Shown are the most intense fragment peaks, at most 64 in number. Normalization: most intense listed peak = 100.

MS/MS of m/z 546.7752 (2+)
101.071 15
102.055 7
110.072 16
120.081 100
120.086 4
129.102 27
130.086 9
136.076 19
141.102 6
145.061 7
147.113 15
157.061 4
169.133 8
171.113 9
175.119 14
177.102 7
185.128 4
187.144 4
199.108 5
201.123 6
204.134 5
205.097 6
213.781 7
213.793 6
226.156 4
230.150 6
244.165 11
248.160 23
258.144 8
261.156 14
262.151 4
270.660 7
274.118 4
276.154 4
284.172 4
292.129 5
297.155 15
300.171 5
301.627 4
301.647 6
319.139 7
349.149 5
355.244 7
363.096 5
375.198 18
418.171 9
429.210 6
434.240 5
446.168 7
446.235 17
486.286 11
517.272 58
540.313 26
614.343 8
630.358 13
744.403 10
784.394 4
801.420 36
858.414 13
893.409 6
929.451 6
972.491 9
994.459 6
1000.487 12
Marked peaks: 147.113 y1+ | 204.134 y2+ | 261.156 y3+ | 375.198 y4+ | 446.235 y5+ | 517.272 y6+ | 630.358 y7+ | 744.403 y8+ | 801.420 y9+ | 145.061 b2+ | 292.129 b3+ | 349.149 b4+ | 129.102 y1-H2O+ | 130.086 y1-NH3+ | 429.210 y5-NH3+ | 784.394 y9-NH3+ | 274.118 b3-H2O+ | 446.168 b5-NH3+ | 177.102 internal GF-CO | 185.128 internal IA | 205.097 internal GF | 319.139 internal FGN | 120.081 imm(F)
Best hit: SGFGNIAANGGK
P(correct): 99%
Precursor error: -0.1 ppm
Explained intensity: 52%
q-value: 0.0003
Measured neutral mass: 1091.536 Da
Order not fixed by the main ion series: S1-G2

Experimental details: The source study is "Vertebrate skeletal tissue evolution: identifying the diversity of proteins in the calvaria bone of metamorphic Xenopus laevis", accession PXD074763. Species of origin: Xenopus laevis. Experimental condition: material: calvaria bone (frontoparietal); time: stage NF60 (metamorphic tadpole). enzyme=trypsin. Mass spectrometer Q Exactive HF-X, fragmentation HCD.